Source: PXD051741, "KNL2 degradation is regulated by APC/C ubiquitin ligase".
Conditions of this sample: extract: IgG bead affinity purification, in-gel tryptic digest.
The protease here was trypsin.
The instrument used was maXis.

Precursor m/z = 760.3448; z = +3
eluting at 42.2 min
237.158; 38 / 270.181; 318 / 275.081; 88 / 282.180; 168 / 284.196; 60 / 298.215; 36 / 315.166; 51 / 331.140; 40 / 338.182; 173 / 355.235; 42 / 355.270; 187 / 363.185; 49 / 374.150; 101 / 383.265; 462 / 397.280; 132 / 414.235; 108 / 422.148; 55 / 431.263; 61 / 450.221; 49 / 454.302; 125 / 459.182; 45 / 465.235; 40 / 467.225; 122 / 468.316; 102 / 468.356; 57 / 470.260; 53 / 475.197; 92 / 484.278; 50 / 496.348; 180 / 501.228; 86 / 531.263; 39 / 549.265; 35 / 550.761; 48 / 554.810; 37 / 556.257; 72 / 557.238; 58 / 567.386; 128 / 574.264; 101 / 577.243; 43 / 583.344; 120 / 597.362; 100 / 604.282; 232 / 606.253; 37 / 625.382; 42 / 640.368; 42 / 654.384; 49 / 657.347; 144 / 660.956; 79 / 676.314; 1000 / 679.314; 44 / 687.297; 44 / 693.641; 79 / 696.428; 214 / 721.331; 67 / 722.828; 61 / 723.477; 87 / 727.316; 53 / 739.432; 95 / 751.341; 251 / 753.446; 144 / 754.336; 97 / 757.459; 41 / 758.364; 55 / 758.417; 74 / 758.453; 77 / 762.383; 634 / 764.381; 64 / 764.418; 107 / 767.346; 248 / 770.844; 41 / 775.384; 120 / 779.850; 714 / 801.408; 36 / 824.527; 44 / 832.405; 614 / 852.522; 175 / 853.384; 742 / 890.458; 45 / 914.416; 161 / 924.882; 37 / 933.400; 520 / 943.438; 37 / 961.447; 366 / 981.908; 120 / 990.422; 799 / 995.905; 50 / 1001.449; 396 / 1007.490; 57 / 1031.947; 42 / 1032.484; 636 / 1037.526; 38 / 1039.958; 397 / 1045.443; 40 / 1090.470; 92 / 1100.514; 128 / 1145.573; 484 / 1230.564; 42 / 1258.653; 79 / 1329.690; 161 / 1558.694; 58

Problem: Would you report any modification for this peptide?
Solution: Yes, specifically carbamidomethylation on C5.

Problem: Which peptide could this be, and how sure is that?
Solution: VTVNC(+57.02)FGGSQEVSFYHEYR, confident, 99%

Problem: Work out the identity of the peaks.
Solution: b3-18 at 282.180, int. TVN at 315.166, y2 at 338.182, int. VNC(+57.02) at 374.150, b4 at 414.235, int. NC(+57.02)F at 422.148, y3 at 467.225, int. TVNC(+57.02) at 475.197, y7^2 at 501.228, y8^2 at 550.761, b5-18 at 556.257, b5-17 at 557.238, b5 at 574.264, int. FYHE at 577.243, y4 at 604.282, y10^2 at 679.314, y17^3 at 693.641, b6 at 721.331, y11^2 at 722.828, y12^2 at 751.341, p-18^3 at 754.336, y5 at 767.346, y13-18^2 at 770.844, y13^2 at 779.850, y14^2 at 853.384, y6 at 914.416, y15-17^2 at 924.882, y15^2 at 933.400, y16-17^2 at 981.908, y16^2 at 990.422, y7 at 1001.449, y17^2 at 1039.958, y18^2 at 1090.470, y8 at 1100.514, y13 at 1558.694